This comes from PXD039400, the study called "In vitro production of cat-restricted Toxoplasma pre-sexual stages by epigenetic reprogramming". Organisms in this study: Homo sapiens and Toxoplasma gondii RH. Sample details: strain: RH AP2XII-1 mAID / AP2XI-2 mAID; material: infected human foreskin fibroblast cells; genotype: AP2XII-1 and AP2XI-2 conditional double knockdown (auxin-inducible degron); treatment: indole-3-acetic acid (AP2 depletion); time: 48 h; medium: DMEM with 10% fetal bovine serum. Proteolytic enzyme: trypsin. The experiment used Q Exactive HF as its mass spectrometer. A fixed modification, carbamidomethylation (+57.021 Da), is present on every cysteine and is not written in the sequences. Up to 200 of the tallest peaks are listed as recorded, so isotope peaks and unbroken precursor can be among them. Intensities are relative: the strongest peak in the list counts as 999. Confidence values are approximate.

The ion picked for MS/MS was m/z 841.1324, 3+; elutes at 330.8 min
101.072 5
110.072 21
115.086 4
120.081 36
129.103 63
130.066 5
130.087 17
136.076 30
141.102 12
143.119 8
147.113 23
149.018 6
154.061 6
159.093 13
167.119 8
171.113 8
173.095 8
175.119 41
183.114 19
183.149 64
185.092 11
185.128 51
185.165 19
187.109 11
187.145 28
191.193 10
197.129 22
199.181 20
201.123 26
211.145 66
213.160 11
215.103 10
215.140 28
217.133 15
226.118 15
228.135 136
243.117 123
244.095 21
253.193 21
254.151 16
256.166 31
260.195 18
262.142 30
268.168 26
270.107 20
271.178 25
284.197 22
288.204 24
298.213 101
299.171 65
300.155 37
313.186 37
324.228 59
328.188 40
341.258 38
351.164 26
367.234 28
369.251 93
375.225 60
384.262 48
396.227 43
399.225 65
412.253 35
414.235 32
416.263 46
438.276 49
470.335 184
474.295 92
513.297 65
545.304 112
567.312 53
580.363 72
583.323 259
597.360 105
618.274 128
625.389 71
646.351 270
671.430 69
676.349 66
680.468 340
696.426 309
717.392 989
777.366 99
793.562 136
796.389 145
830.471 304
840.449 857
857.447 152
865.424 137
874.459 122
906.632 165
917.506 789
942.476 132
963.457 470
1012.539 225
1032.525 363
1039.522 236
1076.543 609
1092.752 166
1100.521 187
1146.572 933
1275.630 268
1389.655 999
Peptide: ALLALDVIPIINENDSLATEQLR
Match probability: 0.99
Mods: none | Molecular formula: C111H189N29O37 | Calculated mass: 2520.3799 Da | Precursor error: -1.8 ppm | Intensity explained: 50% | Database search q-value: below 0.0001 | Precursor neutral mass: 2520.375 Da
Fragment assignments: 101.072 imm Q | 167.119 b2-18 | 175.119 y1 | 183.114 internal SL-18 | 183.149 internal IP-28 | 185.128 b2 | 185.165 internal VI-28 | 187.109 internal DV-28 | 201.123 internal SL | 211.145 internal IP | 213.160 internal VI | 215.103 internal DV | 228.135 internal IN | 244.095 internal NE | 271.178 y2-17 | 288.204 y2 | 298.213 b3 | 300.155 internal ALD | 324.228 internal IPI | 328.188 internal LDV | 369.251 b4 | 399.225 internal ALDV | 416.263 y3 | 545.304 y4 | 567.312 internal PIINE | 597.360 b6 | 646.351 y5 | 696.426 b7 | 717.392 y6 | 830.471 y7 | 917.506 y8 | 1032.525 y9 | 1146.572 y10 | 1275.630 y11 | 1389.655 y12